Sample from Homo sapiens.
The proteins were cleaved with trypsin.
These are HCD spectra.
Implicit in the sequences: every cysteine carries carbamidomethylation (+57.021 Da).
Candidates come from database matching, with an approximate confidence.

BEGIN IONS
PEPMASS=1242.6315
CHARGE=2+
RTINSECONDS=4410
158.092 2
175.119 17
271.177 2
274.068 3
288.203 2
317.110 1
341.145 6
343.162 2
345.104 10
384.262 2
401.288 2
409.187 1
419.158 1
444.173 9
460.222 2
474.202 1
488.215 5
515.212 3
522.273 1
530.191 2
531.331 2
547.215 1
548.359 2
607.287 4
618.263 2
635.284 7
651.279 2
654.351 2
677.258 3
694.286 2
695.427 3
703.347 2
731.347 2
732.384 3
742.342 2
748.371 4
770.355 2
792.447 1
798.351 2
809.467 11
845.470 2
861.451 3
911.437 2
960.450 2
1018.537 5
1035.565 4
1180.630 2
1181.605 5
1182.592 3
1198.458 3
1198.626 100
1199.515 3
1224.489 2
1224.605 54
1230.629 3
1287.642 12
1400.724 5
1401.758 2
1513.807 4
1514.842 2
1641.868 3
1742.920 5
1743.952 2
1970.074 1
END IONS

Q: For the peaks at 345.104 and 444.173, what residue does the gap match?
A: The spacing comes out at 99.069. That corresponds to valine (V), residue mass 99.068.

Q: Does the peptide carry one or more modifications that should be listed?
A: Yes, modified as follows: carbamylation on the N-terminus.

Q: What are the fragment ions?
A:
* 175.12 = y1
* 732.38 = y6
* 845.47 = y7
* 1230.63 = y11
* 1287.64 = y12
* 1400.72 = y13
* 1513.81 = y14
* 1641.87 = y15
* 1742.92 = y16
* 1970.07 = y18
* 274.07 = b2
* 345.10 = b3
* 444.17 = b4
* 515.21 = b5
* 742.34 = b7
* 158.09 = y1-NH3
* 317.11 = a3

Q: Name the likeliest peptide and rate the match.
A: (+43.01)-DDAVANLTQLIGGAQELHAYSVR (99%)

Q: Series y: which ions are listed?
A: y1, y6, y7, y11, y12, y13, y14, y15, y16 and y18.

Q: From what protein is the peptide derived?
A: AP-1 complex subunit gamma-like 2 (AP1G2, O75843), residues 436 to 458.

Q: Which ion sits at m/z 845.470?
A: The peak at m/z 845.470 belongs to y7, i.e. the last 7 residues (LHAYSVR), charge 1+.

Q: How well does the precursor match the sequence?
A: By calculation the m/z is 1242.6275, which means an error of +3.2 ppm.